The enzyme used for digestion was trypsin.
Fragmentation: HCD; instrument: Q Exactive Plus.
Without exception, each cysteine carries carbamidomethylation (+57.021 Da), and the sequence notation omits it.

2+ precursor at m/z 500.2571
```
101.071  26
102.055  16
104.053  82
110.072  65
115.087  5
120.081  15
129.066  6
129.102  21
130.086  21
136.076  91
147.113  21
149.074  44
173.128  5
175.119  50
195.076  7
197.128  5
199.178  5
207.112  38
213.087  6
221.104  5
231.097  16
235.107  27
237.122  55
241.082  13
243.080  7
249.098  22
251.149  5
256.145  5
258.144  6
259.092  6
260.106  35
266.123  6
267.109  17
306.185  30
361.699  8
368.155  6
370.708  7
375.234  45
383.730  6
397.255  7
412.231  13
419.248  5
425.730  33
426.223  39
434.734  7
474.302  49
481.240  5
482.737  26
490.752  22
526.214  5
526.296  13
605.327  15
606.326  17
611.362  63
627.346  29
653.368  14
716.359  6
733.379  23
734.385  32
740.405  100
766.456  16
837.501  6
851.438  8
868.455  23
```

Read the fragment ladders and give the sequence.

A neutral mass of 998.500 Da follows from the precursor at m/z 500.2571 with charge 2+.

Series: y; read from: C-terminus; start: water plus a proton (19.018):
y1 175.119: +156.101 = R
y3 375.234: +200.115 = maybe L/I + S, or T + V; order not shown
y4 474.302: +99.068 = V
y5 611.362: +137.060 = H
y6 740.405: +129.043 = E
y7 868.455: +128.050 = Q
Spacing between the final y ion and MH+: 131.05 = M

These singly charged ions give only part of the sequence: MQEHV{200.115}R.

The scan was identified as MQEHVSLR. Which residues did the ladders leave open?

Gap 200.115 -> SL (200.116)
Whole peptide: calculated 998.497 Da, measured 998.500.

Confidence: near certain, 99%
Peak annotations: y1 at 175.119; y3 at 375.234; y4 at 474.302; y5 at 611.362; y5 2+ at 306.185; y6 at 740.405; y6 2+ at 370.708; y7 at 868.455; y7 2+ at 434.734; b2 at 260.106; y6-H2O 2+ at 361.699; y7-NH3 at 851.438; y7-H2O 2+ at 425.730; y7-NH3 2+ at 426.223; b2-NH3 at 243.080; internal EH-H2O at 249.098; internal EH at 267.109; immonium Q at 101.071; immonium E at 102.055; immonium M at 104.053; immonium H at 110.072